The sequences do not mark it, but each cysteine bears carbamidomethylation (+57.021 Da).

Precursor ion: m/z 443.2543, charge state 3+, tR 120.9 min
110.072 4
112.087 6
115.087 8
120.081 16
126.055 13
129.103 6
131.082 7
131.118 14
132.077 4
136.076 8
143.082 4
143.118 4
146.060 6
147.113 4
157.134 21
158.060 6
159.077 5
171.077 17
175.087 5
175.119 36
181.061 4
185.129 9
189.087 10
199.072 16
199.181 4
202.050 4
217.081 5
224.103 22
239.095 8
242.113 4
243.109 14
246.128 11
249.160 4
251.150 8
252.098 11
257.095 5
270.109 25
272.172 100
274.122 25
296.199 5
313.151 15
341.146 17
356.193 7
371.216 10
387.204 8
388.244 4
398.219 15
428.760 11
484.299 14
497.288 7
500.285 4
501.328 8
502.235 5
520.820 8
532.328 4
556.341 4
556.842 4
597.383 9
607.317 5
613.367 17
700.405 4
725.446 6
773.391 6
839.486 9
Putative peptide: ESAAINQILGRR (99%)
Precursor mass error: +3.2 ppm
Matched intensity: 31%
Bonds covered: 6 of 11
Interpreted peaks: [(112.087, "immonium R-NH3"), (175.119, "y1"), (189.087, "a2"), (199.072, "b2-H2O"), (217.081, "b2"), (270.109, "b3-H2O"), (341.146, "b4-H2O"), (356.193, "int INQ"), (371.216, "y3-NH3"), (388.244, "y3"), (428.760, "y7^2"), (484.299, "y4-NH3"), (501.328, "y4"), (520.820, "y9^2"), (556.341, "y10^2"), (556.842, "y10^2+i"), (597.383, "y5-NH3"), (725.446, "y6-NH3"), (839.486, "y7-NH3")]

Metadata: The sample was prepared from Homo sapiens. Conditions of this sample: strain: HEK293T; material: cells; method: Q Exactive, data-dependent MS/MS. Proteolytic enzyme: trypsin. The fragments were produced by HCD.